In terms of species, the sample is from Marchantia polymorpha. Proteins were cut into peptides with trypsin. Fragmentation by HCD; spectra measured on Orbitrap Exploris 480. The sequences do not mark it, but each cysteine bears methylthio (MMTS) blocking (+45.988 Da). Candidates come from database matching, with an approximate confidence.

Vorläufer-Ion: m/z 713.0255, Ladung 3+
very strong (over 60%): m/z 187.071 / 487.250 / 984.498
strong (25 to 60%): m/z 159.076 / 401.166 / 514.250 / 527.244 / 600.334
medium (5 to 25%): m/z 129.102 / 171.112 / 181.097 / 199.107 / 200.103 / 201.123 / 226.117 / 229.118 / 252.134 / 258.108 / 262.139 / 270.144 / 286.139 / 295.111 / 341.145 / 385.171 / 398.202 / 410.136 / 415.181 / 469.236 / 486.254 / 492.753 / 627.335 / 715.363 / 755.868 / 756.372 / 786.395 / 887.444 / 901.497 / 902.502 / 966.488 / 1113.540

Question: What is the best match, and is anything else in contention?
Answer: DAVDILPTAQEPTADLPQDK
Confidence: 0.99

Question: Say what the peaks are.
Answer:
y1-H2O	129.10
a2	159.08
int AV	171.11
int PT-H2O	181.10
b2	187.07
int PT	199.11
int AQ	200.10
int DI-CO	201.12
int PQ	226.12
int DI	229.12
int PTA-H2O	252.13
int QE	258.11
y2	262.14
int PTA	270.14
b3	286.14
int PQD	341.15
int PTAD	385.17
int PTAQ	398.20
b4	401.17
y4-H2O	469.24
a5	486.25
y4	487.25
y9²⁺	492.75
b5	514.25
int PTAQE	527.24
y5	600.33
b6	627.34
y6	715.36
y14²⁺	755.87
y14²⁺+i	756.37
y7	786.40
y8	887.44
y9-H2O	966.49
y9	984.50
y10	1113.54